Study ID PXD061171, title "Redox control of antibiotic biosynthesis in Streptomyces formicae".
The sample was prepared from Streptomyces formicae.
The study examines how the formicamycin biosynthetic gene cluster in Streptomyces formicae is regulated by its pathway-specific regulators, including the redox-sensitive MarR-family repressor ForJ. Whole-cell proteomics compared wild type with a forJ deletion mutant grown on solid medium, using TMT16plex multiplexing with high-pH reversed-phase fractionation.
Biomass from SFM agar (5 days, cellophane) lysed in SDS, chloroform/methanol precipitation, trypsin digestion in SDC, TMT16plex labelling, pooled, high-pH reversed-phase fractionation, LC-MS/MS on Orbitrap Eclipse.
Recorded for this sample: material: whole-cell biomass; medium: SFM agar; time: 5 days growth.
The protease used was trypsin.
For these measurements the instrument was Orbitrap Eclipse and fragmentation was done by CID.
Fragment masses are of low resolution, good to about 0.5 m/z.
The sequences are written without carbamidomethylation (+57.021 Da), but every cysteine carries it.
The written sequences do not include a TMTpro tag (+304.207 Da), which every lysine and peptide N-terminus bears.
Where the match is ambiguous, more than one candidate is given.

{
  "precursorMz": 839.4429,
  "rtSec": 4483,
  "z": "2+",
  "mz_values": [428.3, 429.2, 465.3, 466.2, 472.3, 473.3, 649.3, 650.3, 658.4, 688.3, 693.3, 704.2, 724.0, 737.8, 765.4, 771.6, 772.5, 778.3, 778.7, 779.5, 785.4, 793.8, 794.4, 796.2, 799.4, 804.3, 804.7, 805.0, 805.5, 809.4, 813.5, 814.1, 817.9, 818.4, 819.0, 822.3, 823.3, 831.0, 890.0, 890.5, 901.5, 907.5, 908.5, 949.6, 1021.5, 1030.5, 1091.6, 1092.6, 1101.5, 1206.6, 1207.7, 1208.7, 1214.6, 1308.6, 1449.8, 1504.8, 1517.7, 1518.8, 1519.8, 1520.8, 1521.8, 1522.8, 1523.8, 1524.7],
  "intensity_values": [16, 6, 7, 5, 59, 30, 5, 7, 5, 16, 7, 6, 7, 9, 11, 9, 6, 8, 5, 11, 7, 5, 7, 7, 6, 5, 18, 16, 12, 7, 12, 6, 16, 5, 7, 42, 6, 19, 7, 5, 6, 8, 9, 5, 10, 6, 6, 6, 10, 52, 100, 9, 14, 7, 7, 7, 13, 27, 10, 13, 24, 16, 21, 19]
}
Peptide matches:
1. CLAEELADTPVR 0.99
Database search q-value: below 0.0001; Protein: Short-chain dehydrogenase/reductase SDR (KY5_0701, A0A291Q1X7); Residues: 155-166
Interpreted peaks: 465.3 b1 | 472.3 y4 | 649.3 b3 | 658.4 y6 | 771.6 y7 | 778.3 b4 | 907.5 b5 | 1091.6 b7 | 1206.6 b8